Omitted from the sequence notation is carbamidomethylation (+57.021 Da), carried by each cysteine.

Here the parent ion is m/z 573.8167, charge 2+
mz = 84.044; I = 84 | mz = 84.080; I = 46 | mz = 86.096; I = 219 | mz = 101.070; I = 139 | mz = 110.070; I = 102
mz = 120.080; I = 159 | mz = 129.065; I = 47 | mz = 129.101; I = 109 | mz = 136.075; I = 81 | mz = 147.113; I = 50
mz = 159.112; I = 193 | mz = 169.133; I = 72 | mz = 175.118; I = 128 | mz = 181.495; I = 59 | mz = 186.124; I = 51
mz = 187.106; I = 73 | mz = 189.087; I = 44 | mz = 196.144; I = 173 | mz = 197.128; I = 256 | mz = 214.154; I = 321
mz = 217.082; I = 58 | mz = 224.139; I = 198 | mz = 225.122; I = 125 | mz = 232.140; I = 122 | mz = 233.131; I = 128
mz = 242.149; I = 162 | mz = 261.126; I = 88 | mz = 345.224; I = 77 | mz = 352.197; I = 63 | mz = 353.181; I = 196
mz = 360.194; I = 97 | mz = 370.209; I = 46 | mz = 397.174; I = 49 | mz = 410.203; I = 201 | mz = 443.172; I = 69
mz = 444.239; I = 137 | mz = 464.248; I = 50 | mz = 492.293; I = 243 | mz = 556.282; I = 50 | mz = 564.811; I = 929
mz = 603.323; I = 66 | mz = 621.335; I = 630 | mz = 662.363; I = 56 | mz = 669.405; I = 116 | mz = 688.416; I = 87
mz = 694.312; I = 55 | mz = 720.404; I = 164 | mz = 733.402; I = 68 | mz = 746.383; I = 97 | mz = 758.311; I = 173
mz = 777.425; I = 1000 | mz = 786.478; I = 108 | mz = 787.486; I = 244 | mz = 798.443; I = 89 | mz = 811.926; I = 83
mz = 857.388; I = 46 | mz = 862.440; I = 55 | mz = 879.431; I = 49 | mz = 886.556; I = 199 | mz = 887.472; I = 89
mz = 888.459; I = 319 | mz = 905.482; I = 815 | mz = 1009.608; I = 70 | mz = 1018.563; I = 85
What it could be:
1) QLQGVEFLGR	99%
Calculated monoisotopic mass: 1145.6193 Da
Error: -0.4 ppm
Bond coverage: 9 of 9
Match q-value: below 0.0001
From protein: RNA recognition motif-containing protein (TGME49_208970, A0A125YWZ4)
Neutral mass: 1145.619 Da
Residues whose order the peaks leave open: none
Interpreted peaks:
777.43 y7
564.81 precursor-18^2
905.48 y8
621.34 y5
214.15 a2
888.46 y8-17
492.29 y4
86.10 imm. L/I
410.20 b4-17
224.14 b2-18
353.18 b3-17
720.40 y6
242.15 b2
120.08 imm. F
101.07 a1
444.24 y8-18^2
175.12 y1
225.12 b2-17
232.14 y2
887.47 y8-18
1018.56 y9
84.04 imm. E-18
345.22 y3
603.32 y5-18
352.20 b3-18
370.21 b3

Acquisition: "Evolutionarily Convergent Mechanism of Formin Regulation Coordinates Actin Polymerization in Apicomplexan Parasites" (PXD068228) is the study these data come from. Biological source: Toxoplasma gondii ME49. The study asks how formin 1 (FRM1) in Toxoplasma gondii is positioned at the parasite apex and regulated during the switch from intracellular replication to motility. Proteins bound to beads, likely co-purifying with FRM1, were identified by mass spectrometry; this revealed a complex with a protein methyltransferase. Experimental condition: strain: ME49; extract: in-gel tryptic digest. Digestion of the proteins employed trypsin. The peptides were measured on Orbitrap Eclipse.